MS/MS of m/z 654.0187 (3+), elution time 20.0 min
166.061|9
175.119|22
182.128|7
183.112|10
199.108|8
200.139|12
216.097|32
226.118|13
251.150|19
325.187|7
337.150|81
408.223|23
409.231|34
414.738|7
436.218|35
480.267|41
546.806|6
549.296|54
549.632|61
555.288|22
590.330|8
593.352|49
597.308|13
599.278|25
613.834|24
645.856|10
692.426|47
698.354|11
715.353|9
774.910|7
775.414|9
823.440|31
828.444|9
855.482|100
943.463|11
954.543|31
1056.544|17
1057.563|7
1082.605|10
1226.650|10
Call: SQVPPGPAPPLQVHPEGPR - 90%
Mods: none | Chemical formula: C88H138N26O25 | Intensity explained: 29% | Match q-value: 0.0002 | Order taken from the database: S1-Q2, P5-A8, P9-H14, P15-P18
Assigned peaks:
175.119,y(1)
216.097,b(2)
549.296,y(16)+++
549.632,y(16)+++ iso1
555.288,y(5)
613.834,y(11)++
774.910,y(15)++
775.414,y(15)++ iso1
823.440,y(16)++
1226.650,y(11)

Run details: The enzyme used for digestion was trypsin. Instrument: Orbitrap Exploris 240 (fragmentation by HCD).